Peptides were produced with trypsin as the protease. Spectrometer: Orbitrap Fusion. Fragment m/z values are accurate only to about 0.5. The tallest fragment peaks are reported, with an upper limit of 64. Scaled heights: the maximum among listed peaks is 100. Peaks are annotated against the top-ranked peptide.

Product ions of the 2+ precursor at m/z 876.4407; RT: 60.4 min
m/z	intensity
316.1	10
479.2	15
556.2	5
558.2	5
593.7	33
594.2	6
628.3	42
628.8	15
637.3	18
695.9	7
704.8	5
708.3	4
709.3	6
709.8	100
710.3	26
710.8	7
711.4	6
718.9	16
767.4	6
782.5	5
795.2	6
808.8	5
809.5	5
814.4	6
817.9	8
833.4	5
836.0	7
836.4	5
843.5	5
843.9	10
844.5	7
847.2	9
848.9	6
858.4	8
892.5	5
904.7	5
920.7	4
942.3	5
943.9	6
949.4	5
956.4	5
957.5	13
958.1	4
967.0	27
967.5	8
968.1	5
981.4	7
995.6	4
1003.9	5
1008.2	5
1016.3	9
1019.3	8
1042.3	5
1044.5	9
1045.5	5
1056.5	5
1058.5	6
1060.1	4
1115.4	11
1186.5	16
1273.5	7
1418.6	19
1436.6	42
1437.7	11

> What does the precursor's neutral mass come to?
In daltons, 1750.867, from (m/z − 1.00728) × 2.

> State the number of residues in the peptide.
It contains 14 residues.

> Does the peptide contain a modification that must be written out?
The answer is yes: a TMTpro tag on the N-terminus and carbamidomethylation on C3.

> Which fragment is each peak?
- y_3, 316.1
- y_4, 479.2
- y_6, 637.3
- y_7, 708.3
- b_2, 556.2
- b_6, 957.5
- b_7, 1044.5
- b_8, 1115.4
- b_9, 1186.5
- b_9(2+), 593.7
- b_10, 1273.5
- b_11, 1436.6
- b_11(2+), 718.9
- b_13(2+), 817.9
- b_10-18(2+), 628.3
- b_11-18, 1418.6
- b_11-18(2+), 709.8
- a_5, 858.4
- b_7 13C, 1045.5
- b_11 13C, 1437.7

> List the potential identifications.
[+304.2071]-NHC[+57.0215]GIASAASYPTV
Estimated probability: 99%

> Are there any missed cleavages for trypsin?
No.

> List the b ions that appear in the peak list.
b2, b6, b7, b8, b9, b10, b11 and b13.